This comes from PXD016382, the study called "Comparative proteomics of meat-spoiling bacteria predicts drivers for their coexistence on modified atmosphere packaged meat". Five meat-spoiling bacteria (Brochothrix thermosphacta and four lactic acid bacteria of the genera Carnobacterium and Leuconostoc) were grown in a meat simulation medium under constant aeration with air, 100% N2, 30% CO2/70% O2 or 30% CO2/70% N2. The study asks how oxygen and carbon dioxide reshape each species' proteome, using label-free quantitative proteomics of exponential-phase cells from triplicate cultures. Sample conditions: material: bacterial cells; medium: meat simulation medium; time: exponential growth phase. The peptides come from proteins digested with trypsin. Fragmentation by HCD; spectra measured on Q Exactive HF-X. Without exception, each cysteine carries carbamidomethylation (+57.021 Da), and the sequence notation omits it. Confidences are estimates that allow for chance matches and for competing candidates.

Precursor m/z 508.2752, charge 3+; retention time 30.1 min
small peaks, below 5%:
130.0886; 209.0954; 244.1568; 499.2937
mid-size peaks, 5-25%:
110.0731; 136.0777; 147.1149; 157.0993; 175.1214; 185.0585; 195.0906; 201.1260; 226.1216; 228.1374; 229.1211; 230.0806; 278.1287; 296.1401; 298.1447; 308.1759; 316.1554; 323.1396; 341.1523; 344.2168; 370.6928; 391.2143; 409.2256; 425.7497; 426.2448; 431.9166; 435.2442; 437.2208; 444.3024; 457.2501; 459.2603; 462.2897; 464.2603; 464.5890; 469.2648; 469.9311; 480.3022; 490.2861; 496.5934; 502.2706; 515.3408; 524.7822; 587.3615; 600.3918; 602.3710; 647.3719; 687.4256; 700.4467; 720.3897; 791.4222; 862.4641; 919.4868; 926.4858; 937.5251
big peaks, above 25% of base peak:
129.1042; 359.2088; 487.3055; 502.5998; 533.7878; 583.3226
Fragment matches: y1 +R (175.1214); y3 +PS (359.2088); y4 +K (487.3055); y4 2+ (244.1568); y5 +I (600.3918); y6 +S (687.4256); y6 2+ (344.2168); y7 2+ +Y (425.7497); y8 +S (937.5251); y8 2+ (469.2648); y9 2+ +E (533.7878); y10 2+ +V (583.3226); y11 2+ +K (647.3719); y11 3+ (431.9166); y12 3+ +N (469.9311); b2 +DN (230.0806); b4 +KV (457.2501); y9-H2O 2+ (524.7822); b3-NH3 (341.1523); precursor-H2O 3+ (502.2706); precursor-NH3 3+ (502.5998); int(SI) (201.1260); int(VE) (229.1211); int(VES-H2O) (298.1447); int(VES) (316.1554); Imm-Y (136.0777)
Match: DNKVESYSIKPSR
Est. probability: 0.99
Mods: none; Formula: C65H107N19O23; Theoretical neutral mass: 1521.7787 Da; Matched intensity: 48%; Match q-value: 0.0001; Species: Brochothrix thermosphacta; Residues the ladder does not order: P11-S12